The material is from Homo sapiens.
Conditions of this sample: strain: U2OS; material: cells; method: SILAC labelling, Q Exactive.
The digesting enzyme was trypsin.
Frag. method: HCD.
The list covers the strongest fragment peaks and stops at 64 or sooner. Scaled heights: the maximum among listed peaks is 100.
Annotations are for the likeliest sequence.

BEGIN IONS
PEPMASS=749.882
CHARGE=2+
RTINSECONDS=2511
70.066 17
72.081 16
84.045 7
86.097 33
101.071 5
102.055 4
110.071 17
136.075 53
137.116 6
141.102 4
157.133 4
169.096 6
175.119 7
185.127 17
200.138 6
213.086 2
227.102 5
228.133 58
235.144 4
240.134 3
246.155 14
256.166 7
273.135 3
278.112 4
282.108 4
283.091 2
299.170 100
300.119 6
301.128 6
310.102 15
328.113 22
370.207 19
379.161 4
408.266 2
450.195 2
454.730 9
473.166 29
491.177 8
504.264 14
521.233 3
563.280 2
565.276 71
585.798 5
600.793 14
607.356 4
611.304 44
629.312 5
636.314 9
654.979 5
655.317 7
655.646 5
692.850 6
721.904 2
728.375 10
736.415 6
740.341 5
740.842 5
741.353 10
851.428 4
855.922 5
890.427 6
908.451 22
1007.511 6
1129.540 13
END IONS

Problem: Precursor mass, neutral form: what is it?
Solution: Take the m/z, subtract 1.00728, multiply what remains by 2, and you get 1497.749 Da.

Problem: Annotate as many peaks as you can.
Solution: y1 175.119 | y2 246.155 | y7 890.427 | y10 1129.540 | y10^2 565.276 | y11^2 600.793 | y12^2 636.314 | y13^2 692.850 | b2 228.133 | b3 299.170 | b4 370.207 | a2 200.138 | precursor-NH3^2 741.353 | int. AP-CO 141.102 | int. LA-CO 157.133 | int. AP 169.096 | int. LA 185.127 | int. AAP 240.134 | int. LAA 256.166 | immonium P 70.066 | immonium E-H2O 84.045 | immonium L/I 86.097 | immonium E 102.055

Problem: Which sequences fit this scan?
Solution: (carb)-ALAAPAAEEKEEAR (strong)

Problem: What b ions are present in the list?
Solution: b2, b3 and b4.